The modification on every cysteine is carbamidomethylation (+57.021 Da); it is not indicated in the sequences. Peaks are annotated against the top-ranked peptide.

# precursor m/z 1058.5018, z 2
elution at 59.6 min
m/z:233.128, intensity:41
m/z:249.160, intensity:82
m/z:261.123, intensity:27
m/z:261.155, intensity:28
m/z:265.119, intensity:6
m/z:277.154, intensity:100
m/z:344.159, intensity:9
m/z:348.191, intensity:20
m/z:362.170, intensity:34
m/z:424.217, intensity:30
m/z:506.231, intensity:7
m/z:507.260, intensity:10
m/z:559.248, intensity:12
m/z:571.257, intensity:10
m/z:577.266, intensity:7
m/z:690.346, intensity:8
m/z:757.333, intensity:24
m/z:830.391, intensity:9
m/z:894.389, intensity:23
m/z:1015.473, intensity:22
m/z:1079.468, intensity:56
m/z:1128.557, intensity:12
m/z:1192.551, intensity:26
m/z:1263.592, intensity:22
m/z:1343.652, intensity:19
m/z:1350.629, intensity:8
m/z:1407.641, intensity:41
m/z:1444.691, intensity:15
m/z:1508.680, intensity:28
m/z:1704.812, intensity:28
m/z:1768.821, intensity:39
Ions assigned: b2 (277.15) | a2 (249.16) | y9 (1079.47) | internal-PY-CO (233.13) | y13 (1407.64) | y16 (1768.82) | internal-PYT (362.17) | y4 (424.22) | y16-CH4SO (1704.81) | y14 (1508.68) | y3 (261.16) | internal-PY (261.12) | y10 (1192.55) | y6 (757.33) | y7 (894.39) | y9-CH4SO (1015.47) | y11 (1263.59) | b3 (348.19) | y13-CH4SO (1343.65) | y14-CH4SO (1444.69) | y10-CH4SO (1128.56) | y5 (571.26) | y7-CH4SO (830.39) | internal-PYT-H2O (344.16) | y12 (1350.63) | internal-YT (265.12)
Putative IDs: {"YLAPYTGSAIGQHWM[Oxidation]YGGK": 0.99}
PTMs: oxidation on M15
Elemental formula: C98H138N24O27S
Monoisotopic mass: 2114.9884 Da
Mass error: +0.3 ppm
Observed mass: 2114.989 Da
Order taken from the database: Y1-L2, P4-Y5, G11-Q12, G17-K19

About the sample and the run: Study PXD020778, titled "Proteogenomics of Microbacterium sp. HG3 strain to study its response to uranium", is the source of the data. Sample source (organism): Microbacterium sp. Experimental condition: strain: HG3. Protease for the digest: trypsin. The mass spectrometer used for acquisition was Q Exactive HF.